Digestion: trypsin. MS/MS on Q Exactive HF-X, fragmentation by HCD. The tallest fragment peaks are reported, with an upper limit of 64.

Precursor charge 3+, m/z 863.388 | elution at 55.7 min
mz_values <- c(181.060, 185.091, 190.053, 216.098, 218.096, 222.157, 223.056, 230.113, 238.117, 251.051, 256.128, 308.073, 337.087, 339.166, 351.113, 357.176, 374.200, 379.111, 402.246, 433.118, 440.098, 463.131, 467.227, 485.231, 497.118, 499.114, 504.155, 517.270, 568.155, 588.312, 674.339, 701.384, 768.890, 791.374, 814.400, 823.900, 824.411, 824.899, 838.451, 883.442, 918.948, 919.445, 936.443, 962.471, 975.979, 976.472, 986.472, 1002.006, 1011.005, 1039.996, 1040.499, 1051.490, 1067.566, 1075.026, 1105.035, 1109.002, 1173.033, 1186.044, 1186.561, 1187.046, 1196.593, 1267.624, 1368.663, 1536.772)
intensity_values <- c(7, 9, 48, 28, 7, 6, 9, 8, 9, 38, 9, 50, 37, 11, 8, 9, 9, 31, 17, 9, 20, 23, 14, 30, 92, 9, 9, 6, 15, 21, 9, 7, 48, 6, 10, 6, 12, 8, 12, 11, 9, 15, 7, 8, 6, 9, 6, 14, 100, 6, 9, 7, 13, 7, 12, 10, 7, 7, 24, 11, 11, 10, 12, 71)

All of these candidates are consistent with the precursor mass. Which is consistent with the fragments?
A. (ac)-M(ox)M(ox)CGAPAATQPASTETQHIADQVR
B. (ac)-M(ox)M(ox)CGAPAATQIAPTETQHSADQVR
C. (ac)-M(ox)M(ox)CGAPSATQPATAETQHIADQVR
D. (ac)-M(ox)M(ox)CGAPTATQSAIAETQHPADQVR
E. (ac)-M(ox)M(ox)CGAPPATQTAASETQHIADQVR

C: (ac)-M(ox)M(ox)CGAPSATQPATAETQHIADQVR.

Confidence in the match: almost certain, 99%
Matched peaks: y3 at 402.246, y4 at 517.270, y5 at 588.312, y6 at 701.384, y7 at 838.451, y9 at 1067.566, y10 at 1196.593, y11 at 1267.624, y12 at 1368.663, y14 at 1536.772, y14(2+) at 768.890, y16(2+) at 883.442, y17(2+) at 918.948, y18(2+) at 962.471, y19(2+) at 1011.005, y21(2+) at 1075.026, b1 at 190.053, b2 at 337.087, b3 at 440.098, b4 at 497.118, b5 at 568.155, y15-H2O(2+) at 823.900, y15-NH3(2+) at 824.411, y19-H2O(2+) at 1002.006, b4-CH4SO at 433.118, b5-CH4SO at 504.155, internal PS at 185.091, internal M(ox)C-CO at 223.056, internal TQ at 230.113, internal APS-H2O at 238.117, internal M(ox)C at 251.051, internal APS at 256.128, internal M(ox)CG at 308.073, internal PSAT at 357.176, internal M(ox)CGA at 379.111, internal PSATQ at 485.231, y17(2+) 13C at 919.445